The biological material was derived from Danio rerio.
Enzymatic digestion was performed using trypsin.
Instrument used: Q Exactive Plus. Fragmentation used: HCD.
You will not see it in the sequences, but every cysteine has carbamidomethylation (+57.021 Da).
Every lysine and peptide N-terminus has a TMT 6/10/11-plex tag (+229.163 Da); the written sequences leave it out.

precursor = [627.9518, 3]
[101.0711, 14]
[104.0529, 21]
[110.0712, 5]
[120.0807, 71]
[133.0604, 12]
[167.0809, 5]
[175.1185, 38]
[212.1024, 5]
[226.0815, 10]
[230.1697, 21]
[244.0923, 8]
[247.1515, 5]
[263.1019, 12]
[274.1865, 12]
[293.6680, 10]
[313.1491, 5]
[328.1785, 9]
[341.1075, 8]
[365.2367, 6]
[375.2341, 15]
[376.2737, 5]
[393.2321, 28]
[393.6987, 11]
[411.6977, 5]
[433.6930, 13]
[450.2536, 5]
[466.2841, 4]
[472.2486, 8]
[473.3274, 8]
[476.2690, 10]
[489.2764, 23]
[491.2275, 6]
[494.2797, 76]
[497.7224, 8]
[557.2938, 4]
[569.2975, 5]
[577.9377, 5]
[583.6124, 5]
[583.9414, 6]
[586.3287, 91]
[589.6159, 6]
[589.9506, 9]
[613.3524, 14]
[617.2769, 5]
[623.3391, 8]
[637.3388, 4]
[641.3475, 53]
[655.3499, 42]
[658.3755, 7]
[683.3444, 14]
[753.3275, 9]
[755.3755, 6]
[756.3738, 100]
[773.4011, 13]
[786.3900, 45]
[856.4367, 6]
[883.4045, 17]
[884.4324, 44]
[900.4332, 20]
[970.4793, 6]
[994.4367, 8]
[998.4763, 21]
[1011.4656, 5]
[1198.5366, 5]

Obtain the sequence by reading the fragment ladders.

Neutral mass 1880.834 Da (precursor m/z 627.9518, 3+).

y ions, from the C-terminus, starting at water plus a proton (19.018):
y1 175.1185: +156.1007 = R
y2 274.1865: +99.0680 = V
y3 375.2341: +101.0476 = T
y4 489.2764: +114.0423 = N
y5 586.3287: +97.0523 = P
y6 753.3275: +166.9988 = S(+79.97)
Spacing between the final y ion and MH+: 1128.51 = a gap, left open

b-ion series, N-terminus onward, starting at 1.007 (a proton):
b1 393.2321: +392.2248 = Y with the terminal +229.16
b2 494.2797: +101.0476 = T
b3 641.3475: +147.0678 = F
b4 756.3738: +115.0263 = D
b5 884.4324: +128.0586 = Q
b6 998.4763: +114.0439 = N

b 998.4763 plus y 753.3275 differs from the neutral mass plus two protons by 131.04 = M

The spectrum matches YTFDQNMS[Phospho]PNTVR, whose calculated mass is 1880.833 Da.

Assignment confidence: 99%
Identified fragments: 101.0711 is Q immonium; 104.0529 is M immonium; 120.0807 is F immonium; 175.1185 is y1; 212.1024 is internal-PN; 230.1697 is whole tag; 244.0923 is internal-DQ; 263.1019 is internal-FD; 274.1865 is y2; 293.6680 is y5^2; 313.1491 is internal-PNT; 328.1785 is y6-H3PO4^2; 365.2367 is a1; 375.2341 is y3; 393.2321 is b1; 393.6987 is y7-H3PO4^2; 466.2841 is a2; 472.2486 is y4-NH3; 476.2690 is b2-H2O; 489.2764 is y4; 494.2797 is b2; 569.2975 is y5-NH3; 586.3287 is y5; 613.3524 is a3; 623.3391 is b3-H2O; 641.3475 is b3; 655.3499 is y6-H3PO4; 753.3275 is y6; 756.3738 is b4; 786.3900 is y7-H3PO4; 856.4367 is a5; 884.4324 is b5; 900.4332 is y8-H3PO4; 970.4793 is a6; 998.4763 is b6; 1198.5366 is b8-H3PO4